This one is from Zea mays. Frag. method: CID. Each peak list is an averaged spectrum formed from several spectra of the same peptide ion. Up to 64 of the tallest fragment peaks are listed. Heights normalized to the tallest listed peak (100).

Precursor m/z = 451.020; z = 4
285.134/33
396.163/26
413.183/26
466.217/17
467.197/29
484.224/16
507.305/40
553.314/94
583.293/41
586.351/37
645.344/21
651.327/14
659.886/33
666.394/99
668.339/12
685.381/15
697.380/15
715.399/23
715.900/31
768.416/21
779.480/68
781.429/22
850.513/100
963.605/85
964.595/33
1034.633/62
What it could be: {"AALVQFHALALLHQIR": "very strong"}
Matched intensity: 73%
Ions assigned: {"285.134": "internal FH", "413.183": "internal QFH", "484.224": "internal QFHA", "553.314": "y4", "586.351": "y10++", "659.886": "y11++", "666.394": "y5", "715.399": "y12-NH3++", "715.900": "y12-NH3++ iso1", "779.480": "y6", "850.513": "y7", "963.605": "y8", "964.595": "y8 iso1", "1034.633": "y9"}